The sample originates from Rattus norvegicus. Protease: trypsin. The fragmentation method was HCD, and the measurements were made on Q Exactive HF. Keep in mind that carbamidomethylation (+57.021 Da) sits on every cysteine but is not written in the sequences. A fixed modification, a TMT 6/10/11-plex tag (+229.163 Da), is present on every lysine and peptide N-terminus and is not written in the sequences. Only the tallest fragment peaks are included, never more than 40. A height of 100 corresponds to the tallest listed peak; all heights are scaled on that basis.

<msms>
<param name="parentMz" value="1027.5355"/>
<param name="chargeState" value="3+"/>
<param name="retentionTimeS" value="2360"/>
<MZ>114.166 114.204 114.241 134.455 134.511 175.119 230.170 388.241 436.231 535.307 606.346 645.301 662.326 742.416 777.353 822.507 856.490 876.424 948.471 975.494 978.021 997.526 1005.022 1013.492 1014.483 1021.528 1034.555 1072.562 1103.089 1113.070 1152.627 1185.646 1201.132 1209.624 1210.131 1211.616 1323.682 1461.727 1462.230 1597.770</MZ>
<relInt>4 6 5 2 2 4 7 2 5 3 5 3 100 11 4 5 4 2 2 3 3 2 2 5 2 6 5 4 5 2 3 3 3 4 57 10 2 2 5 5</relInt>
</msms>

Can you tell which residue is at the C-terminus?
Arginine, written R.

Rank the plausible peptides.
GTFAHLSELHCDKLHVDPENFR, 0.99

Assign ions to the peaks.
y1 at 175.119 | cleaved tag at 230.170 | b2 at 388.241 | y3 at 436.231 | b3 at 535.307 | b4 at 606.346 | y5-17 at 645.301 | y5 at 662.326 | y10(2+) at 742.416 | y6 at 777.353 | b6 at 856.490 | y7 at 876.424 | y13(2+) at 948.471 | b13(2+) at 978.021 | y14(2+) at 1005.022 | y8 at 1013.492 | precursor-18(3+) at 1021.528 | b14(2+) at 1034.555 | b8 at 1072.562 | b15(2+) at 1103.089 | y16(2+) at 1113.070 | b16(2+) at 1152.627 | b9 at 1185.646 | b17-18(2+) at 1201.132 | b17(2+) at 1210.131 | b12 at 1597.770

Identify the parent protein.
Hemoglobin subunit beta-2 (P11517), residues 84 to 105 (shared; other genes: 2).

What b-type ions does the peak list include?
b2, b3, b4, b6, b8, b9, b12, b13, b14, b15, b16 and b17.

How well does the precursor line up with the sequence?
The calculated value is m/z 1027.5307, and the resulting error is +4.6 ppm.

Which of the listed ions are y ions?
y1, y3, y5, y6, y7, y8, y10, y13, y14 and y16.